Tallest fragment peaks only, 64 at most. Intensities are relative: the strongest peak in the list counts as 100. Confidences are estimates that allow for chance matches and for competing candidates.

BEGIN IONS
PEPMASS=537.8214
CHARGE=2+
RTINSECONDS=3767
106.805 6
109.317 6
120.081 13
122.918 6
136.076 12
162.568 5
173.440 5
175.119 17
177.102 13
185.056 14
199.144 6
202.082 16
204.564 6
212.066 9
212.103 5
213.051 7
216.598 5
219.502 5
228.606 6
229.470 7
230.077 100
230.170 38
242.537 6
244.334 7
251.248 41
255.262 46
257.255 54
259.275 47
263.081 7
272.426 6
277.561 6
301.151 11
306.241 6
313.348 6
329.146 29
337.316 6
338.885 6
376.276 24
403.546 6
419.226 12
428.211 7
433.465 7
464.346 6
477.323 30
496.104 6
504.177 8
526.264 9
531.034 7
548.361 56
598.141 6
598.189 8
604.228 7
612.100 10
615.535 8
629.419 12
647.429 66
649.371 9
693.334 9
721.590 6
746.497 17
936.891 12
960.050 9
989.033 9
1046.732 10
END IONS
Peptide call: DNVVVATK(tmt)
Estimated confidence: 99%
Other possibilities: none
PTMs: a TMT 6/10/11-plex tag on K8 | Cleavages seen: 6 of 7 | Protein: NADP-dependent oxidoreductase domain-containing protein (MGAL_10B063621, A0A8B6GN13) | Position in protein: 94-101 | Taxon: Mytilus galloprovincialis | Observed mass: 1073.628 Da
Marked peaks:
230.08 b2
647.43 y4
548.36 y3
230.17 tag ion
477.32 y2
329.15 b3
376.28 y1
746.50 y5
202.08 a2
629.42 y4-18
301.15 a3
212.07 b2-18
213.05 b2-17
428.21 b4

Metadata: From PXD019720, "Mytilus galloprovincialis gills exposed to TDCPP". Sample: Mytilus galloprovincialis. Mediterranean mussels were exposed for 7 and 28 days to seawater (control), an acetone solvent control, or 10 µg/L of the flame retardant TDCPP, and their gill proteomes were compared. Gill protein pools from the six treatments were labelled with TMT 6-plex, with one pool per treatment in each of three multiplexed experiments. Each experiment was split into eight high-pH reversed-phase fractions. Gill proteins extracted in urea/thiourea/CHAPS, pooled (4 gills), acetone-precipitated, reduced, alkylated, trypsin-digested, TMT6plex-labelled, high-pH reversed-phase fractionated (8 fractions); nanoLC-MS/MS on an LTQ Orbitrap Elite. Sample conditions: run type: fraction series; material: gills; mixed conditions: control, solvent control (acetone) and TDCPP 10 µg/L at 7 and 28 days; extract: high pH reversed-phase peptide fraction; fraction: fraction 1. Proteins were cut into peptides with trypsin. Instrument: LTQ Orbitrap Elite.